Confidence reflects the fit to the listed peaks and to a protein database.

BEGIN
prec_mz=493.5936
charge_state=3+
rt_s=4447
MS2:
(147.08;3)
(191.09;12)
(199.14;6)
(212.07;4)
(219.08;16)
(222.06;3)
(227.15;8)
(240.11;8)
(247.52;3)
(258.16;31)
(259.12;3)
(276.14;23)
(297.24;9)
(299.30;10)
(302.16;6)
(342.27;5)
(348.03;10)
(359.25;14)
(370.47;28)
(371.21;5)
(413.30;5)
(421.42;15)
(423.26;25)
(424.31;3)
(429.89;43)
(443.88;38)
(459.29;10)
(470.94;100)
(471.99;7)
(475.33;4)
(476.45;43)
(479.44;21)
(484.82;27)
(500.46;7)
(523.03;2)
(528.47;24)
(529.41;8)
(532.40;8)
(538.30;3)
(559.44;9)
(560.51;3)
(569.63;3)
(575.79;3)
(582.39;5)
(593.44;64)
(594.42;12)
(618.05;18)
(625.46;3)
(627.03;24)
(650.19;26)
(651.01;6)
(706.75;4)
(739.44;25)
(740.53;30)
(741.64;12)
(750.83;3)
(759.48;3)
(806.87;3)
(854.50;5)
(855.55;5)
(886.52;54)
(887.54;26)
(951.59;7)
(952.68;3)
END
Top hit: LIDWPNFVAFEK
Match probability: 0.99
Alternative assignments: -
Modifications: none
Elemental formula: C73H103N15O18
Theoretical neutral mass: 1477.7606 Da
Error: -1.1 ppm
Observed mass: 1477.759 Da
Matched peaks:
593.44  y5
886.52  b7
476.45  y8 2+
443.88  b7 2+
258.16  y2-H2O
740.53  y6
370.47  b6 2+
887.54  b7 iso1
423.26  y3
739.44  b6
627.03  y10 2+
528.47  b4
276.14  y2
618.05  y10-H2O 2+
741.64  y6 iso1
594.42  y5 iso1
297.24  y5 2+
227.15  b2
529.41  b4 iso1
951.59  y8
854.50  y7
342.27  b3
424.31  y3 iso1
952.68  y8 iso1
625.46  b5

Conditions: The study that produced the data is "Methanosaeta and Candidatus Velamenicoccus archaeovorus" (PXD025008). Recorded for this sample: run type: fraction series; organism: Methanosaeta and Candidatus Velamenicoccus archaeovorus (enrichment culture); material: cells; medium: methanogenic medium with limonene as carbon source; fraction: gel slice 10. For digestion, trypsin was used. Instrument = LTQ Orbitrap Velos; fragmentation = CID. Fragments were measured at unit resolution, so match them within 0.5 m/z.